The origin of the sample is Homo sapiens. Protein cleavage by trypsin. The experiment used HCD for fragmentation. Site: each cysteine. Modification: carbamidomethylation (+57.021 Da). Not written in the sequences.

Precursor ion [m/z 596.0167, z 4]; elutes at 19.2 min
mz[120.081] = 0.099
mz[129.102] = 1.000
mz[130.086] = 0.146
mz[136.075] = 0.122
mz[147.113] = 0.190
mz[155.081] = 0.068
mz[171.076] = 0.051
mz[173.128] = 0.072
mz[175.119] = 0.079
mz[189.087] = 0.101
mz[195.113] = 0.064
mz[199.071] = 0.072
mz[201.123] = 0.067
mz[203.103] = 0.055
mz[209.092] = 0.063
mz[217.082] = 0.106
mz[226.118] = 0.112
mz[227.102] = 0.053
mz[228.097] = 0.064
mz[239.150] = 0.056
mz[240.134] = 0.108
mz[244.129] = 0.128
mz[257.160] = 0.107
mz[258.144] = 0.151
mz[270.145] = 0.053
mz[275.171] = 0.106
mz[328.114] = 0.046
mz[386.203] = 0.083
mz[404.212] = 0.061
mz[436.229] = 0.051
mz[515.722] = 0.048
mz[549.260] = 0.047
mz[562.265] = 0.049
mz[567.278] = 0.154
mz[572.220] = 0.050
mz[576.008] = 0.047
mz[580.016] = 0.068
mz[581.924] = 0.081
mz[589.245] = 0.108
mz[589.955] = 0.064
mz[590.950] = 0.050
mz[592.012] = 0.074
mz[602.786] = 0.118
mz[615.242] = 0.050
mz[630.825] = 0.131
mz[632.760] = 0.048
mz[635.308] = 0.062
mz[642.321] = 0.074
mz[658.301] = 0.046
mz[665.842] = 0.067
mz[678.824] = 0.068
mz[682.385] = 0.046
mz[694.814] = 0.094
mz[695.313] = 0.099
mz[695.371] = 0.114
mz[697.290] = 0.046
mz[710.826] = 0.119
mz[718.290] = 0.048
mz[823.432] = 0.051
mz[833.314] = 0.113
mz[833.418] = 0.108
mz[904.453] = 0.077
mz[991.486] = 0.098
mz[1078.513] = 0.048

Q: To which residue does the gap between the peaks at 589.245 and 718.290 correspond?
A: Gap: 129.045 | Match: glutamate (E) | Residue mass: 129.043

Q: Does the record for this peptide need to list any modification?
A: Yes, as follows: oxidation on M13.

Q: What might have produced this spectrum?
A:
* KDTEDEDKSESFM[Oxidation]QKYEQK (prob. 99%)

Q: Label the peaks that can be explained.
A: 147.113 (y1); 275.171 (y2); 404.212 (y3); 567.278 (y4); 695.371 (y5); 823.432 (y6); 602.786 (y9(2+)); 710.826 (y11(2+)); 244.129 (b2); 589.245 (b5); 718.290 (b6); 833.314 (b7); 632.760 (b11(2+)); 129.102 (y1-H2O); 130.086 (y1-NH3); 257.160 (y2-H2O); 258.144 (y2-NH3); 386.203 (y3-H2O); 658.301 (y10-H2O(2+)); 678.824 (y11-CH4SO(2+)); 226.118 (b2-H2O); 227.102 (b2-NH3); 572.220 (b5-NH3); 515.722 (b9-H2O(2+)); 697.290 (b12-H2O(2+)); 580.016 (p-CH4SO(4+)); 120.081 (F immonium); 136.075 (Y immonium)